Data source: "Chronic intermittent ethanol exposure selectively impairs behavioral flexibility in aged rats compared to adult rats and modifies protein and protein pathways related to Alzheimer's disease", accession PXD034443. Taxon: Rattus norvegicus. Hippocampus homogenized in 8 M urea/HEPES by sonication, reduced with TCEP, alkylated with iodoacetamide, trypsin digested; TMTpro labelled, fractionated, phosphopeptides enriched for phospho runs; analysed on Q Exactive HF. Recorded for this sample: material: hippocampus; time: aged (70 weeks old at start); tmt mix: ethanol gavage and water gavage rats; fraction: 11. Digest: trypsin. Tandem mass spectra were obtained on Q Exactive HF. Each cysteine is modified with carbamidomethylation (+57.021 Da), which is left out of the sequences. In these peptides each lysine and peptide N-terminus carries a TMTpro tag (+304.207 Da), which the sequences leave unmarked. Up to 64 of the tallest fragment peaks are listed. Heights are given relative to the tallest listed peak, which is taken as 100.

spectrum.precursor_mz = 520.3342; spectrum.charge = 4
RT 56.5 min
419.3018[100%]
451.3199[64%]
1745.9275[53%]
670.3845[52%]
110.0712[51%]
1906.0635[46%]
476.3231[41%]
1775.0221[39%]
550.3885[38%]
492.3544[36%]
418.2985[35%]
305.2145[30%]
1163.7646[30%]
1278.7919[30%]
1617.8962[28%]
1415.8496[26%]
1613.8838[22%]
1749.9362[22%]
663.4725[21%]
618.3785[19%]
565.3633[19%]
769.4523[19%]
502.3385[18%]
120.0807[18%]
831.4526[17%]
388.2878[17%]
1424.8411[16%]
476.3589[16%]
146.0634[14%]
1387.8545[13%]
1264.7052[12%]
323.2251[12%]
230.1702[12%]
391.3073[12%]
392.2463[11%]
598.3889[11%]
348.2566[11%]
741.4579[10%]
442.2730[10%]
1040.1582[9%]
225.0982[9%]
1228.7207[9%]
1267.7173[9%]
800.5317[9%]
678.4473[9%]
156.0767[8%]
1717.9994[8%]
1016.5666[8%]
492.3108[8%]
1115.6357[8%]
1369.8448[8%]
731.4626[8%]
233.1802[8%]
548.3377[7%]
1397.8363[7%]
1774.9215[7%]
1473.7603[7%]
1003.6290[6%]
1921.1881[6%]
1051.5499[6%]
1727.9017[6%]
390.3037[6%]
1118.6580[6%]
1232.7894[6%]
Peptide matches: {"VDVLKN[+0.9840]HLVK": "99%"}
Molecular formula: C77[13C]21H167N17[15N]6O24 | Calculated monoisotopic mass: 2077.3081 Da | Precursor mass error: -0.2 ppm | Matched intensity: 28% | Cleavages seen: 7 of 9 | Source protein: Serine/threonine-protein phosphatase 2B catalytic subunit beta isoform (Ppp3cb, P20651) | Location: 52-61 | Taxon: Rattus norvegicus | Precursor neutral mass: 2077.308 Da | Stretches of unproven order: V1-V3
Marked peaks:
419.3018[100%] [n/a]
451.3199[64%] [y_1]
1745.9275[53%] [n/a]
670.3845[52%] [n/a]
110.0712[51%] [imm. H]
1906.0635[46%] [n/a]
476.3231[41%] [n/a]
1775.0221[39%] [n/a]
550.3885[38%] [y_2]
492.3544[36%] [n/a]
418.2985[35%] [n/a]
305.2145[30%] [cleaved tag]
1163.7646[30%] [b_5]
1278.7919[30%] [b_6]
1617.8962[28%] [n/a]
1415.8496[26%] [b_7]
1613.8838[22%] [n/a]
1749.9362[22%] [n/a]
663.4725[21%] [y_3]
618.3785[19%] [b_3]
565.3633[19%] [n/a]
769.4523[19%] [n/a]
502.3385[18%] [n/a]
120.0807[18%] [n/a]
831.4526[17%] [n/a]
388.2878[17%] [n/a]
1424.8411[16%] [n/a]
476.3589[16%] [n/a]
146.0634[14%] [n/a]
1387.8545[13%] [a_7]
1264.7052[12%] [n/a]
323.2251[12%] [n/a]
230.1702[12%] [n/a]
391.3073[12%] [n/a]
392.2463[11%] [n/a]
598.3889[11%] [n/a]
348.2566[11%] [n/a]
741.4579[10%] [n/a]
442.2730[10%] [n/a]
1040.1582[9%] [n/a]
225.0982[9%] [n/a]
1228.7207[9%] [n/a]
1267.7173[9%] [n/a]
800.5317[9%] [y_4]
678.4473[9%] [n/a]
156.0767[8%] [n/a]
1717.9994[8%] [n/a]
1016.5666[8%] [n/a]
492.3108[8%] [n/a]
1115.6357[8%] [n/a]
1369.8448[8%] [n/a]
731.4626[8%] [b_4]
233.1802[8%] [n/a]
548.3377[7%] [n/a]
1397.8363[7%] [b_7-H2O]
1774.9215[7%] [n/a]
1473.7603[7%] [n/a]
1003.6290[6%] [n/a]
1921.1881[6%] [n/a]
1051.5499[6%] [n/a]
1727.9017[6%] [n/a]
390.3037[6%] [n/a]
1118.6580[6%] [n/a]
1232.7894[6%] [n/a]